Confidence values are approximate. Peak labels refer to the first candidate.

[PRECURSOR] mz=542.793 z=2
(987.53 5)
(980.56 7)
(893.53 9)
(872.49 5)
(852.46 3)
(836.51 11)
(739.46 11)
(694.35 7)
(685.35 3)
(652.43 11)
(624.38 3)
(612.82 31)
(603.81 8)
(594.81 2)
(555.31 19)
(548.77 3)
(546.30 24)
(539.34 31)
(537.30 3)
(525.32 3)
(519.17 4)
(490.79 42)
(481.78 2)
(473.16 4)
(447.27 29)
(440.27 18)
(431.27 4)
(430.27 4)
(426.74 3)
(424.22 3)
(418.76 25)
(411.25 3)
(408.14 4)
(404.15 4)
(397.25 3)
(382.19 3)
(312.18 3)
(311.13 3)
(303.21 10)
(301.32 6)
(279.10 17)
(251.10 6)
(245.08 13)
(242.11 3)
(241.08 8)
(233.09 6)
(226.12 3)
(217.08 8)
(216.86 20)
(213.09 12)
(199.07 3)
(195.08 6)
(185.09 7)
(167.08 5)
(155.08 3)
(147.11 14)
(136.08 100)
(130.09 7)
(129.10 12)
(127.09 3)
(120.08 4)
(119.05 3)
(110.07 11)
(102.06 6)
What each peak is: 147.11 -> y1 +K, 397.25 -> y3 +HI, 525.32 -> y4 +Q, 624.38 -> y5 +V, 872.49 -> y7 +TF, 987.53 -> y8 +D, 213.09 -> b2 +PD, 129.10 -> y1-H2O, 130.09 -> y1-NH3, 195.08 -> b2-H2O, 185.09 -> a2, 110.07 -> immonium H, 120.08 -> immonium F
Suggested sequence: PDTFVQHIK
Est. probability: 0.85
Other candidates: anything else - 0.15
Modified residues: none; Formula: C50H77N13O14; Calculated mass: 1083.5713 Da; Share of listed intensity explained: 14%; Species: Mus musculus; Precursor neutral mass: 1083.571 Da

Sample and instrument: Derived from Mus musculus. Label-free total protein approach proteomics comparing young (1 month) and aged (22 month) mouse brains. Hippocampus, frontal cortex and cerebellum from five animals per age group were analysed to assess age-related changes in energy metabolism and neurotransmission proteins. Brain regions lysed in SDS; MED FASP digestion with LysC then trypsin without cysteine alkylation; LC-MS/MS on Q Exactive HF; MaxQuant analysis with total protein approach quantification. Sample details: strain: C57BL/10J; extract: SDS lysate, MED FASP LysC and trypsin digest. The enzyme used for digestion was trypsin. Spectra were recorded on Q Exactive HF using HCD fragmentation.